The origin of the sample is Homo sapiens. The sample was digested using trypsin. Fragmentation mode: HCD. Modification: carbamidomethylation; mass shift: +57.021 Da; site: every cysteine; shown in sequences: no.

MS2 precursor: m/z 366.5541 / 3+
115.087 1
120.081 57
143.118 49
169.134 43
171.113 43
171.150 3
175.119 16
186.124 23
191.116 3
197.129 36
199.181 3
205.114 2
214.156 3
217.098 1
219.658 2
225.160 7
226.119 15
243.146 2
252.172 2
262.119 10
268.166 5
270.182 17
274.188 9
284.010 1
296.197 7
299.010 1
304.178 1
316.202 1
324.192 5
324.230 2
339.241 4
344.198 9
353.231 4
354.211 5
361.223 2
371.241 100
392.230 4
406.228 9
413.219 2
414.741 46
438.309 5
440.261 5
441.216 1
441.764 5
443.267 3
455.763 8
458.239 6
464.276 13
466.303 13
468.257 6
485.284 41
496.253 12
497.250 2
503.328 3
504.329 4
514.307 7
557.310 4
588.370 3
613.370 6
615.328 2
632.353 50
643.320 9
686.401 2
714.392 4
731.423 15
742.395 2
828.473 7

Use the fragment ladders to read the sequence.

The precursor appears at m/z 366.5541 with charge 3+; its neutral mass is 1096.640 Da.

Beginning at water plus a proton (19.018), read the y ions from the C-terminus:
y1 175.119: +156.101 = R
y2 274.188: +99.069 = V
y3 371.241: +97.053 = P
y4 485.284: +114.043 = N
y5 632.353: +147.069 = F
y6 731.423: +99.070 = V
y7 828.473: +97.050 = P
Mass difference, last y ion to MH+: 269.17 = a mass that would fit L/I + R

b series | from N-terminus | start H+ (1.007):
b2 171.113: +170.106 = a mass that would fit A + V, or G + L/I
b3 270.182: +99.069 = V
b5 466.303: +196.121 = a mass that would fit P + V
b6 613.370: +147.067 = F

These singly charged ions give only part of the sequence: <170.106>VPVFNPVR.

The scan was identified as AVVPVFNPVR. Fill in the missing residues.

170.106 Da is AV, whose residues add up to 170.106.
Its calculated mass is 1096.639 Da, and the precursor gives 1096.640.

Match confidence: firm, 99%
Peak annotations:
Imm-F 120.08
a2 143.12
int. VP-CO 169.13
b2 171.11
y1 175.12
y3^2 186.12
int. VP 197.13
y4^2 243.15
b3-H2O 252.17
int. FN 262.12
b3 270.18
y2 274.19
int. VVP 296.20
int. PVF 344.20
y3-H2O 353.23
y3-NH3 354.21
y3 371.24
y7-NH3^2 406.23
y7^2 414.74
a5 438.31
int. VPVF 443.27
y8-NH3^2 455.76
int. PVFN 458.24
y8^2 464.28
b5 466.30
y4-NH3 468.26
y4 485.28
b6 613.37
y5-NH3 615.33
y5 632.35
y6-NH3 714.39
y6 731.42
y7 828.47